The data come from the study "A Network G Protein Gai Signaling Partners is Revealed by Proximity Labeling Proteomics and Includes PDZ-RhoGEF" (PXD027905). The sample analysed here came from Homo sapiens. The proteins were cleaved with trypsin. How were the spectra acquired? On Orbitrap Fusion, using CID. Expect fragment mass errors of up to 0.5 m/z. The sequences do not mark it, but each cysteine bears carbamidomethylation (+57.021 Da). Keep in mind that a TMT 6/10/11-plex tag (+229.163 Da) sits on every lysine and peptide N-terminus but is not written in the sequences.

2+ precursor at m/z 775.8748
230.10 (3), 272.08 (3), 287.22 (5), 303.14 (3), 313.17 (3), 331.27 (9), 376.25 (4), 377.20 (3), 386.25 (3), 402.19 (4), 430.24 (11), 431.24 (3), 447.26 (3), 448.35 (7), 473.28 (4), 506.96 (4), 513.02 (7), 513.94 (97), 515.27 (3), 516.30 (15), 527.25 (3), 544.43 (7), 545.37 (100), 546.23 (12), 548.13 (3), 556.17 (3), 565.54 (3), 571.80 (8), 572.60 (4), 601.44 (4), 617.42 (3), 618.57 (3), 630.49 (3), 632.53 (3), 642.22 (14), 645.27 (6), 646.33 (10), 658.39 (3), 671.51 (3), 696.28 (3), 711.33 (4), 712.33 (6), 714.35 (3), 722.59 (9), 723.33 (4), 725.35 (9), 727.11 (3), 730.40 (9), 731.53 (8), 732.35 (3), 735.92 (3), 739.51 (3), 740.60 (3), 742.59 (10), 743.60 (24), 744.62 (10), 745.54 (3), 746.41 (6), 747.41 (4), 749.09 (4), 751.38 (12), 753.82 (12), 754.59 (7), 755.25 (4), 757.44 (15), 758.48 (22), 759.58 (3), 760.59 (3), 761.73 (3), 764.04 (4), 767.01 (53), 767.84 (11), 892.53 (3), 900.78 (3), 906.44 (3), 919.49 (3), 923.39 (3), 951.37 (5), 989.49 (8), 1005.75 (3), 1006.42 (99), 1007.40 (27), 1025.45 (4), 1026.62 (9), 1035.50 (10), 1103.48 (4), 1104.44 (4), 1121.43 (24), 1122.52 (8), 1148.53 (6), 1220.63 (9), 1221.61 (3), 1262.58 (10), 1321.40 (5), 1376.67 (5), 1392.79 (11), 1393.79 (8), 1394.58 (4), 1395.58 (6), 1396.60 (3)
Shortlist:
- TVN(+0.98)SNCEINNR (very high, 99%)
Mass error: -0.5 ppm
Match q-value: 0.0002
Measured neutral mass: 1549.735 Da
Order not shown by the fragments: none
Fragment matches:
303.14,a1
331.27,b1
386.25,y3-NH3
430.24,b2
431.24,b2+i
516.30,y4
527.25,b3-H2O
545.37,b3
546.23,b3+i
645.27,y5
746.41,b5
767.01,p-H2O^2
906.44,b6
919.49,y7
989.49,y8-NH3
1006.42,y8
1007.40,y8+i
1035.50,b7
1103.48,y9-H2O
1121.43,y9
1122.52,y9+i
1148.53,b8
1220.63,y10
1221.61,y10+i
1262.58,b9
1376.67,b10